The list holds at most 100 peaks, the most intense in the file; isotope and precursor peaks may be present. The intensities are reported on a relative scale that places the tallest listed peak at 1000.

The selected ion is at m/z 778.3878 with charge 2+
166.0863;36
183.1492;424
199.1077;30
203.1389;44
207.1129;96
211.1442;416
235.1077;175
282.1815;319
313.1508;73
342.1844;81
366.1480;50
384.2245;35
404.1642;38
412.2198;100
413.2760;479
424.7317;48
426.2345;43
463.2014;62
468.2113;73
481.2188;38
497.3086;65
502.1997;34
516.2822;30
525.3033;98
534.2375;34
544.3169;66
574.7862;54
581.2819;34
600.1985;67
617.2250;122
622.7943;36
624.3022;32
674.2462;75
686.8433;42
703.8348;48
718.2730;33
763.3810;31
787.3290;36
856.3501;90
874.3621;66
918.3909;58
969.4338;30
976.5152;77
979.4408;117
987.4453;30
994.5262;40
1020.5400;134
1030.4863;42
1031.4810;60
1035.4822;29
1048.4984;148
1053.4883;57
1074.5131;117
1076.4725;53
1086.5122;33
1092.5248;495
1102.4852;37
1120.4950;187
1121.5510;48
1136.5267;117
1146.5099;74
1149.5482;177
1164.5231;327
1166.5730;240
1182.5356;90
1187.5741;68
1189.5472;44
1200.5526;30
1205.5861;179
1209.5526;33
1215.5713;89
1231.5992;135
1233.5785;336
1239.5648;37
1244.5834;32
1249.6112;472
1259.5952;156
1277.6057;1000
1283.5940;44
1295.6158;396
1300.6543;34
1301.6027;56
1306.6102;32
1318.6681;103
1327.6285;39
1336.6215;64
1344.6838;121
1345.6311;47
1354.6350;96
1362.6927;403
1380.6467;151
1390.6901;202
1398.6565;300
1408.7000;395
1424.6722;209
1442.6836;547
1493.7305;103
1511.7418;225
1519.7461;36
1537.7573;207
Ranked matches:
1. IPTNVISITDGQIF and a calcium ion in place of two protons (+37.947 Da), position not fixed by the fragments, strong
Protein match: ATP synthase subunit alpha, mitochondrial (atp-1, Q9XXK1)
Location: 366-379
Neutral mass: 1554.761 Da
Peak labels:
166.0863 → y1
183.1492 → a2
211.1442 → b2
313.1508 → int PTN
412.2198 → int PTNV
413.2760 → int VISI
426.2345 → b4
497.3086 → a5
525.3033 → b5
600.1985 → y5-NH3
617.2250 → y5
718.2730 → y6
918.3909 → y8
1031.4810 → y9
1074.5131 → b10-H2O
1092.5248 → b10
1121.5510 → a11
1149.5482 → b11
1244.5834 → y11
1249.6112 → a12
1259.5952 → b12-H2O
1277.6057 → b12
1327.6285 → y12-H2O
1345.6311 → y12
1362.6927 → a13
1390.6901 → b13
1424.6722 → y13-H2O
1442.6836 → y13

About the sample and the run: Species of origin: Caenorhabditis elegans. Experimental condition: strain: syp-4::ha(ie29); gfp::cosa-1(meIs8); genotype: HA-tagged SYP-4, GFP-tagged COSA-1; material: meiotic nuclei from germline; time: young adult (48 hours after L1); medium: peptone-enriched nematode growth medium with E. coli OP50; treatment: bait: anti-HA antibody (SYP-4::HA); extract: anti-HA immunoprecipitation, in-gel digestion. The sample was digested using chymotrypsin.